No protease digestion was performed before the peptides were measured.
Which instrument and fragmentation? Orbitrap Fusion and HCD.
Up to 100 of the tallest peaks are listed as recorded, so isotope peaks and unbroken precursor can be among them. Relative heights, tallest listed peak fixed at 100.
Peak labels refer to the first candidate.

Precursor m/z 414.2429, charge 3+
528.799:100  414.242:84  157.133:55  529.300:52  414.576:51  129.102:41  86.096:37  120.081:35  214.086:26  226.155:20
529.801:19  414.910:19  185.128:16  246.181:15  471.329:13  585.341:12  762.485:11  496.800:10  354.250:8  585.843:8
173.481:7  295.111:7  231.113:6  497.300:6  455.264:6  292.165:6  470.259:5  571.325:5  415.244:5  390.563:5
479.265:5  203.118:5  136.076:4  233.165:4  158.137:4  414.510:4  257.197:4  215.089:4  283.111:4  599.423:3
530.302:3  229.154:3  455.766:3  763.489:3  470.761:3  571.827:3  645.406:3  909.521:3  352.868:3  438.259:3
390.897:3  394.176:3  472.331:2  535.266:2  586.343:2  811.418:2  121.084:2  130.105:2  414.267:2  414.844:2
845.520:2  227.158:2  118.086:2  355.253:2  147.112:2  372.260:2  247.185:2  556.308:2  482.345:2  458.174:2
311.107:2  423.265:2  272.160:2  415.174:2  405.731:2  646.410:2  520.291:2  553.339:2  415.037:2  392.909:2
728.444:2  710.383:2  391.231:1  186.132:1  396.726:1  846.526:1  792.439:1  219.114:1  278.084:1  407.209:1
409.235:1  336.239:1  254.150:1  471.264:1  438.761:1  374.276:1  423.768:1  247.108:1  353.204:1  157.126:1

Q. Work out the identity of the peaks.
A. 86.10 (immonium L/I), 118.09 (y1), 120.08 (immonium F), 121.08 (immonium F isotope), 136.08 (immonium Y), 157.13 (a2), 158.14 (a2 isotope), 185.13 (b2), 186.13 (b2 isotope), 226.16 (KP internal), 227.16 (KP internal isotope), 229.15 (y2-NH3), 246.18 (y2), 247.19 (y2 isotope), 257.20 (KK internal), 283.11 (M(ox)Y-CO internal), 292.17 (YK internal), 295.11 (FM(ox) internal), 311.11 (M(ox)Y internal), 352.87 (y8(3+)), 353.20 (y8(3+) isotope), 354.25 (KPK internal), 355.25 (KPK internal isotope), 374.28 (y3), 390.56 (y9(3+)), 390.90 (y9(3+) isotope), 391.23 (y9(3+) 2nd isotope), 392.91 (precursor-CH4SO(3+)), 414.24 (precursor(3+)), 414.58 (precursor(3+) isotope), 414.91 (precursor(3+) 2nd isotope), 415.24 (precursor(3+) 3rd isotope), 423.27 (y7-CH4SO(2+)), 423.77 (y7-CH4SO(2+) isotope), 455.26 (y7(2+)), 455.77 (y7(2+) isotope), 458.17 (FM(ox)Y internal), 471.33 (y4), 472.33 (y4 isotope), 482.35 (KPKK internal), 496.80 (y8-CH4SO(2+)), 497.30 (y8-CH4SO(2+) isotope), 528.80 (y8(2+)), 529.30 (y8(2+) isotope), 529.80 (y8(2+) 2nd isotope), 530.30 (y8(2+) 3rd isotope), 553.34 (y9-CH4SO(2+)), 585.34 (y9(2+)), 585.84 (y9(2+) isotope), 586.34 (y9(2+) 2nd isotope), 599.42 (y5), 762.49 (y6), 763.49 (y6 isotope), 845.52 (y7-CH4SO), 846.53 (y7-CH4SO isotope), 909.52 (y7)

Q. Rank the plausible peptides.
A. ALFM(ox)YKPKKV
Estimated confidence: firm, 99%